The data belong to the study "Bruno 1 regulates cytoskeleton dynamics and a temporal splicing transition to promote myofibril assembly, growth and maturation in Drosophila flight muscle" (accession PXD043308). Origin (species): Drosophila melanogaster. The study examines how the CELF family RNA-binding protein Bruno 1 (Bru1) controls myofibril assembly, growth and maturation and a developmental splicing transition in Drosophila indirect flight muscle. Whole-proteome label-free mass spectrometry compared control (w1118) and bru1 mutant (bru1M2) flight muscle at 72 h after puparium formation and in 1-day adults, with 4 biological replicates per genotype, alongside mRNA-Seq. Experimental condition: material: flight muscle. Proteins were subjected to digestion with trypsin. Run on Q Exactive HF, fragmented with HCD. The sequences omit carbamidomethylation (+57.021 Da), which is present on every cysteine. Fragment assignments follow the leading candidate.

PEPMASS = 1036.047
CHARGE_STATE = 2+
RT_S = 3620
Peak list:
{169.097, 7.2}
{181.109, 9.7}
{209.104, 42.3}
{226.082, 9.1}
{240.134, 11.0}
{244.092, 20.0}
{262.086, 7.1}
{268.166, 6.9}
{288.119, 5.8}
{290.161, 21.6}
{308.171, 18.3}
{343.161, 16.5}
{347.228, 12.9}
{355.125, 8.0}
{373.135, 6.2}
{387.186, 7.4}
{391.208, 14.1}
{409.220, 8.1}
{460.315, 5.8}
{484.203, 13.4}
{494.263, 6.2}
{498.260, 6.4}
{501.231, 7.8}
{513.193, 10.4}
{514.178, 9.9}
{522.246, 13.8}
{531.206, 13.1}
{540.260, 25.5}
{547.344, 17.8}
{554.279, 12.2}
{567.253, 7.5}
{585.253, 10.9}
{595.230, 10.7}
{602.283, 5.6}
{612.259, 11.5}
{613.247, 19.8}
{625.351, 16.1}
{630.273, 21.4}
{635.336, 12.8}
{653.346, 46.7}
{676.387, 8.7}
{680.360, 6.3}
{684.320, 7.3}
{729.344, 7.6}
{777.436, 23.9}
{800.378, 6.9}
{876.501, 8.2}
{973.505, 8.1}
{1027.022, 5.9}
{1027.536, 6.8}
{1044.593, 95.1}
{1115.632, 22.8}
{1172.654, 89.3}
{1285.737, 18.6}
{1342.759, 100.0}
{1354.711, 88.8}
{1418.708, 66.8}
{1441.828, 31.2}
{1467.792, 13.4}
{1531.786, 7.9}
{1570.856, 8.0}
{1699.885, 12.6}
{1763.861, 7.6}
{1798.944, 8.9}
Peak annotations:
169.097: b2-H2O
226.082: internal-EN-H2O
240.134: b3-H2O
244.092: internal-EN
268.166: internal-PAV
288.119: internal-SAE
343.161: internal-NEV
347.228: y3
355.125: internal-ENE-H2O
373.135: internal-ENE
387.186: b4
460.315: y4
484.203: b5-NH3
498.260: internal-PAVTE
501.231: b5
547.344: y5
612.259: b6-H2O
613.247: b6-NH3
630.273: b6
676.387: y6
729.344: b7
777.436: y7
876.501: y8
1027.536: precursor-NH3++
1044.593: y10
1115.632: y11
1172.654: y12
1285.737: y13
1342.759: y14
1441.828: y15
1570.856: y16
Rank 1: VSAENEVGLGAPAVTESISLK
P(correct): 0.99
Elemental formula: C89H151N23O33
Calculated mass: 2070.0845 Da
Bond coverage: 14 of 20
Protein: Titin (sls, Q9I7U4)
Location: 17934-17954
Neutral mass: 2070.079 Da
Stretches of unproven order: V1-E4, P12-A13, S19-K21
Probable co-eluting peptide: HAVTMLPGGGIGPELM[+15.9949]GYVR (2+), giving b2 209.104, b3 308.171, b4 409.220, b5 540.260, b6 653.346, y14 1418.708, y15 1531.786